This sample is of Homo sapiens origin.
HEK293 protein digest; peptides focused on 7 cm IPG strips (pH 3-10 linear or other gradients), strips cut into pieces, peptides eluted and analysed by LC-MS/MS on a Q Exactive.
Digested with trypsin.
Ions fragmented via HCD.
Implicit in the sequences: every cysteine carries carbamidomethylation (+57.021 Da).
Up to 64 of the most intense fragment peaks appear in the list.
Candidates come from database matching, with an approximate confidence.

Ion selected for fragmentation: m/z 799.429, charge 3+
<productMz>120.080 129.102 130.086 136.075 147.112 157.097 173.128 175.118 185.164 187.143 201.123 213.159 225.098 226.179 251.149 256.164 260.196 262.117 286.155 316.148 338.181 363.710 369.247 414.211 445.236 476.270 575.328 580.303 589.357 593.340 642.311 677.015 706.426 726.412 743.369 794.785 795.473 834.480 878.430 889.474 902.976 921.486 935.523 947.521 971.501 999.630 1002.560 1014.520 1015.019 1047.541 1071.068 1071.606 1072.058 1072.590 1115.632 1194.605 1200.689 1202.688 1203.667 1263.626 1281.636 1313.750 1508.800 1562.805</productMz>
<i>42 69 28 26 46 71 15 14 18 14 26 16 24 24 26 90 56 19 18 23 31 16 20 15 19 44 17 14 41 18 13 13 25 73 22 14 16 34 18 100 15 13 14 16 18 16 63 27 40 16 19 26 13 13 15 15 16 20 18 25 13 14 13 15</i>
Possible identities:
  [Carbamyl]-LVISHLQSGSESLLYHLSELK	firm, 99%
PTMs: carbamylation on the N-terminus
Elemental formula: C107H174N28O34
Monoisotopic mass: 2395.2747 Da
Protein: Anaphase-promoting complex subunit 4 (ANAPC4, Q9UJX5)
Residues: 347-367
Taxon: Homo sapiens
Neutral mass: 2395.265 Da
Order not fixed by the main ion series: S4-H5, S8-E11, S18-E19
Peak labels:
129.102  a1
130.086  y1-NH3
136.075  imm(Y)
147.112  y1
157.097  b1
173.128  int IS-CO
185.164  int VI-CO
201.123  int IS
213.159  int VI
225.098  int SH
251.149  int HL
256.164  b2
260.196  y2
338.181  int ISH
363.710  y6^2
369.247  b3
414.211  int LYH
445.236  y7^2
476.270  y4
575.328  b5-H2O
589.357  y5
593.340  b5
706.426  b6
726.412  y6
834.480  b7
889.474  y7
1002.560  y8
1014.520  y18^2
1015.019  y18^2+i
1071.068  y19^2
1115.632  y9
1194.605  b11
1263.626  b12-H2O
1281.636  b12
1562.805  y14